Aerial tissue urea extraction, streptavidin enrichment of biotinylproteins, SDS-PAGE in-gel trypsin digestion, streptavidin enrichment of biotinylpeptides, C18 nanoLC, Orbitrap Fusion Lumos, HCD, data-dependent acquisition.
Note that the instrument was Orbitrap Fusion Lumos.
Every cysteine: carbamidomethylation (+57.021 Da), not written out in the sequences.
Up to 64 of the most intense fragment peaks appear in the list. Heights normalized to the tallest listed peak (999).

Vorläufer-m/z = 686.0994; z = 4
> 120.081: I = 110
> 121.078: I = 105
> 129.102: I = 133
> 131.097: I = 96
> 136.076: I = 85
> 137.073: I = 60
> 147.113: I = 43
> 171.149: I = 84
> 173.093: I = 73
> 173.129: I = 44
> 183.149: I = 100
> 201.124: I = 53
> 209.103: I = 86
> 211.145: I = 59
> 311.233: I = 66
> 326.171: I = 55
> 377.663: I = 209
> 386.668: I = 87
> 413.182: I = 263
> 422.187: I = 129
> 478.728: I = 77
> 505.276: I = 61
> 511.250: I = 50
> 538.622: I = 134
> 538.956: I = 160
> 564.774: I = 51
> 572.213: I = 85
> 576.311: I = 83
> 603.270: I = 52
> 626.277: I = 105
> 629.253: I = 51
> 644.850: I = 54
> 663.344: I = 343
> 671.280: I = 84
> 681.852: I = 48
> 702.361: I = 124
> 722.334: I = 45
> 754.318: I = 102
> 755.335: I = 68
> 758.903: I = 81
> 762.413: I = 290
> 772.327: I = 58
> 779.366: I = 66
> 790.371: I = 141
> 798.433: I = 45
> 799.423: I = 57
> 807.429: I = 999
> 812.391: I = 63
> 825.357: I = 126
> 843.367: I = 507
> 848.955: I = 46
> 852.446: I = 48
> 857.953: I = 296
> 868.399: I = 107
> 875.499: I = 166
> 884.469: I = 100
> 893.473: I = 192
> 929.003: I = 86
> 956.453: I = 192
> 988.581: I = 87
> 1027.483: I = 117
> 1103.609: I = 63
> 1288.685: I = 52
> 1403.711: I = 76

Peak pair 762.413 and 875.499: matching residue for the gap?
The difference is 113.086, which corresponds to leucine or isoleucine (L/I), residue mass 113.084.

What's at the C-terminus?
Lysine (K).

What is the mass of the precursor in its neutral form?
2740.368 Da, the result of (m/z minus 1.00728) times 4.

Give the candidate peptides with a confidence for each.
{"AHTDM[+15.9949]VTAIATPIDNADIIVSASRDK": 0.99}

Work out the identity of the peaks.
807.43 = y15^2; 843.37 = b8; 663.34 = y6; 857.95 = y16^2; 762.41 = y7; 413.18 = b8-18^2; 377.66 = b7-18^2; 956.45 = b9; 893.47 = y17^2; 875.50 = y8; 538.96 = y15^3 iso1; 538.62 = y15^3; 129.10 = y1-18; 422.19 = b8^2; 825.36 = b8-18; 702.36 = y13^2; 1027.48 = b10; 868.40 = b17-18^2; 626.28 = int PIDNAD; 754.32 = b7-18; 183.15 = int PI-28; 884.47 = y17-18^2; 988.58 = y9; 386.67 = b7^2; 209.10 = b2; 572.21 = b5; 671.28 = b6; 576.31 = y5; 758.90 = y14^2; 478.73 = b9^2; 1403.71 = y13; 173.09 = int TA; 755.34 = b7-18 iso1; 779.37 = b8-64; 1103.61 = y10; 505.28 = y4; 211.15 = int PI; 772.33 = b7; 326.17 = int PID; 644.85 = y12^2; 201.12 = int VT; 1288.69 = y12; 564.77 = b11^2; 511.25 = int PIDNA; 681.85 = parent-17^4; 848.96 = y16-18^2; 798.43 = y15-18^2; 173.13 = int VT-28; 147.11 = y1

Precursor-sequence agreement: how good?
Against the calculated m/z of 686.0998, the error is -0.6 ppm.

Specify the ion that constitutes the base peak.
Identity of m/z 807.429: y15^2 - the last 15 residues (PIDNADIIVSASRDK), charge 2+.

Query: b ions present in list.
b2, b5, b6, b7, b8, b9, b10 and b11.